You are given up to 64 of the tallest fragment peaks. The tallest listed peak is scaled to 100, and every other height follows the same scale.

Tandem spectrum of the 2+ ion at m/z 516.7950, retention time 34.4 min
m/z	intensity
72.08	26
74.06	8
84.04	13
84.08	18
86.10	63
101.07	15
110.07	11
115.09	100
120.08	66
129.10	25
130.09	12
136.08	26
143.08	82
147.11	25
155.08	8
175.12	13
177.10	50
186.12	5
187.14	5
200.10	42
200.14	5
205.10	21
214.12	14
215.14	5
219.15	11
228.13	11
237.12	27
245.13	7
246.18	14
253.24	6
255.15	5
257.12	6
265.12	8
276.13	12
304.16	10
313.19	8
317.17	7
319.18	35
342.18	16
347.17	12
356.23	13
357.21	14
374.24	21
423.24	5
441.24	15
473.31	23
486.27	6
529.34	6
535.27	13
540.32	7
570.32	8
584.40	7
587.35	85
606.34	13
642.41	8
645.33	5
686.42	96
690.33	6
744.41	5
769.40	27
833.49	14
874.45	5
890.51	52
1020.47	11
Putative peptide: AAGFVNVQVK
Est. probability: 0.99
Formula: C47H77N13O13
Precursor mass error: -0.9 ppm
Cleavages seen: 8 of 9
Protein: S-adenosyl-L-methionine-dependent methyltransferase (SMACR_06716, A0A8S8ZKC7)
Protein positions: 304-313
Taxon: Sordaria macrospora
Observed mass: 1031.575 Da
Peak annotations:
* 115.09 = a2
* 686.42 = y6
* 587.35 = y5
* 143.08 = b2
* 120.08 = imm(F)
* 890.51 = y8
* 177.10 = GF-CO internal
* 200.10 = b3
* 319.18 = a4
* 769.40 = b8-H2O
* 72.08 = imm(V)
* 147.11 = y1
* 129.10 = y1-H2O
* 473.31 = y4
* 374.24 = y3
* 205.10 = GF internal
* 84.08 = imm(K-NH3)
* 342.18 = NVQ internal
* 101.07 = imm(Q)
* 441.24 = VNVQ internal
* 246.18 = y2
* 833.49 = y7
* 214.12 = VN internal
* 357.21 = y3-NH3
* 84.04 = imm(Q-NH3)
* 356.23 = y3-H2O
* 276.13 = AGF internal
* 130.09 = y1-NH3
* 347.17 = b4
* 228.13 = VQ internal
* 304.16 = GFV internal
* 570.32 = y5-NH3
* 313.19 = VNV internal
* 200.14 = VQ-CO internal
* 186.12 = VN-CO internal

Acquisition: The biological material was derived from Sordaria macrospora. Sample conditions: strain: R19027 (wild type); genotype: wild type; genome: PRJNA391581; material: mycelium; time: 7 days; medium: BMM liquid medium; method: trypsin digestion, pH 8. The proteins had been digested by trypsin.